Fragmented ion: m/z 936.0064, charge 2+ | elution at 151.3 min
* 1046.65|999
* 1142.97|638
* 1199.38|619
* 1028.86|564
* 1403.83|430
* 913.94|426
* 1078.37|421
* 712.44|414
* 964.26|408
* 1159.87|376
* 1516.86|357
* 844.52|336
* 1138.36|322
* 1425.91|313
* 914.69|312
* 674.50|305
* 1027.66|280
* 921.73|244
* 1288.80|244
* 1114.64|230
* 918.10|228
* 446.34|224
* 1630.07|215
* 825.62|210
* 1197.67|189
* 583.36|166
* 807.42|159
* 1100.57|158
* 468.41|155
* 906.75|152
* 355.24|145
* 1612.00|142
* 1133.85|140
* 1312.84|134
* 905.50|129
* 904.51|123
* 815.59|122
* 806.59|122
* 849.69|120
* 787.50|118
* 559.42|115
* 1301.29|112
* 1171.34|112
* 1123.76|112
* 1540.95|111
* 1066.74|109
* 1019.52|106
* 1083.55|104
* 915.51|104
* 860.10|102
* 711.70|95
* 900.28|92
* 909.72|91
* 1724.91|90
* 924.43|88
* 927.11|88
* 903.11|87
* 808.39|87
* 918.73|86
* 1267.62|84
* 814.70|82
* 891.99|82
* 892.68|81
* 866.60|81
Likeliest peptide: (cam)-IAILDEIDSGLDIDALK (70%); or other (30%)
Measured neutral mass: 1869.998 Da
Annotated peaks:
* 1046.65|999 y10
* 1142.97|638 n/a
* 1199.38|619 n/a
* 1028.86|564 n/a
* 1403.83|430 y13
* 913.94|426 n/a
* 1078.37|421 n/a
* 712.44|414 b6
* 964.26|408 n/a
* 1159.87|376 y11
* 1516.86|357 y14
* 844.52|336 y8
* 1138.36|322 n/a
* 1425.91|313 b13
* 914.69|312 n/a
* 674.50|305 y6
* 1027.66|280 b9
* 921.73|244 n/a
* 1288.80|244 y12
* 1114.64|230 n/a
* 918.10|228 n/a
* 446.34|224 y4
* 1630.07|215 y15
* 825.62|210 b7
* 1197.67|189 b11
* 583.36|166 b5
* 807.42|159 n/a
* 1100.57|158 n/a
* 468.41|155 b4
* 906.75|152 n/a
* 355.24|145 b3
* 1612.00|142 b15 or y15-H2O
* 1133.85|140 n/a
* 1312.84|134 b12
* 905.50|129 n/a
* 904.51|123 n/a
* 815.59|122 y15++
* 806.59|122 n/a
* 849.69|120 n/a
* 787.50|118 y7
* 559.42|115 y5
* 1301.29|112 n/a
* 1171.34|112 n/a
* 1123.76|112 n/a
* 1540.95|111 b14
* 1066.74|109 b10-H2O
* 1019.52|106 n/a
* 1083.55|104 n/a
* 915.51|104 n/a
* 860.10|102 n/a
* 711.70|95 n/a
* 900.28|92 n/a
* 909.72|91 n/a
* 1724.91|90 b16
* 924.43|88 n/a
* 927.11|88 parent-H2O++
* 903.11|87 n/a
* 808.39|87 n/a
* 918.73|86 n/a
* 1267.62|84 n/a
* 814.70|82 n/a
* 891.99|82 n/a
* 892.68|81 n/a
* 866.60|81 n/a

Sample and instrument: Species: Bacillus subtilis subsp. subtilis str. 168. The sample: strain: 168 trp+; material: cells; extract: Lys-C digest; method: LTQ Orbitrap Elite, CID. Fragmentation = CID. Expect fragment mass errors of up to 0.5 m/z.